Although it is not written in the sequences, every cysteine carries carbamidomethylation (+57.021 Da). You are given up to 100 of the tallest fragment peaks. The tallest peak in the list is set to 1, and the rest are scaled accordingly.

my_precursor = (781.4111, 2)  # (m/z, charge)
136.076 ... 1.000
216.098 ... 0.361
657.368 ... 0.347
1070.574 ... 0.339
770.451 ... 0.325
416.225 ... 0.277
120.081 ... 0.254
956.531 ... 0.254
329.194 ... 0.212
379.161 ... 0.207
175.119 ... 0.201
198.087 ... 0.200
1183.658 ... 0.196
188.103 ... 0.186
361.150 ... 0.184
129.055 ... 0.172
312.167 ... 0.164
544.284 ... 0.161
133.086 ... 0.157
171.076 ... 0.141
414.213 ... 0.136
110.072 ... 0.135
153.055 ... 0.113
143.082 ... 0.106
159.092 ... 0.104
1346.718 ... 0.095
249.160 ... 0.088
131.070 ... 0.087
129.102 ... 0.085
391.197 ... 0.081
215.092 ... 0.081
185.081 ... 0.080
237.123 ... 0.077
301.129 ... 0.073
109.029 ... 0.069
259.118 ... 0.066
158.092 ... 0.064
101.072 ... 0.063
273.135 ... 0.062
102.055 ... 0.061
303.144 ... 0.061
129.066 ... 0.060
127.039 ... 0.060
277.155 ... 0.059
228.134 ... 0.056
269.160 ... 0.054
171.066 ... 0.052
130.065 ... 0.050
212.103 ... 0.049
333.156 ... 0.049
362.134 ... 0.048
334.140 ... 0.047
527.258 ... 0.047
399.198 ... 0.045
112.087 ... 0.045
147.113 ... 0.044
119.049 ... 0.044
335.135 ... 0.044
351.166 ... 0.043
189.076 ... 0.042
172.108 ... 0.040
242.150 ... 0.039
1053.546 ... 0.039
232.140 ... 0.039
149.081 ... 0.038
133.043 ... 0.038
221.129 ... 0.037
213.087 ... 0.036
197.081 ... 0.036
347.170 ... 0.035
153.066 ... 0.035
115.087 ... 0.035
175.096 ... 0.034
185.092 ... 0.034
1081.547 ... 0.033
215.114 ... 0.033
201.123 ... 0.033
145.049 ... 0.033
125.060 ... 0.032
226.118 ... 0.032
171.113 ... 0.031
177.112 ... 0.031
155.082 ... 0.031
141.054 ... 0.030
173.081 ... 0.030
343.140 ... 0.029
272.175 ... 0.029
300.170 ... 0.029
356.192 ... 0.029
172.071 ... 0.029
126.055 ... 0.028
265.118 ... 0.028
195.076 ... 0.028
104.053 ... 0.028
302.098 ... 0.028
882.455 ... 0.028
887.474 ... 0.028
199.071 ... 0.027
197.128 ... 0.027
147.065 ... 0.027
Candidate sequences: {"NTYLNWLLQSPGR": "99%"}
Modifications: none
Elemental formula: C71H108N20O20
Monoisotopic mass: 1560.8049 Da
Intensity explained: 66%
Protein: Ig-like domain-containing protein (ENSRNOG00000068499, A0A8I6AAM9)
Species: Rattus norvegicus
Precursor neutral mass: 1560.808 Da
Order taken from the database: N1-T2
Peak annotations: 101.072 imm. Q | 112.087 imm. R-NH3 | 136.076 imm. Y | 155.082 internal PG | 158.092 y1-NH3 | 159.092 imm. W | 175.119 y1 | 185.092 internal SP | 188.103 a2 | 198.087 b2-H2O | 199.071 b2-NH3 | 215.114 y2-NH3 | 216.098 b2 | 228.134 internal LN | 232.140 y2 | 237.123 internal TY-CO | 242.150 internal LQ | 249.160 internal YL-CO | 265.118 internal TY | 272.175 internal WL-CO | 273.135 internal NW-CO | 277.155 internal YL | 300.170 internal WL | 301.129 internal NW | 312.167 y3-NH3 | 329.194 y3 | 351.166 a3 | 361.150 b3-H2O | 362.134 b3-NH3 | 379.161 b3 | 391.197 internal YLN | 399.198 y4-NH3 | 414.213 internal LNW | 416.225 y4 | 527.258 y5-NH3 | 544.284 y5 | 657.368 y6 | 770.451 y7 | 956.531 y8 | 1053.546 y9-NH3 | 1070.574 y9 | 1183.658 y10 | 1346.718 y11

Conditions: The analysed material came from Rattus norvegicus. Digestion of the proteins employed trypsin.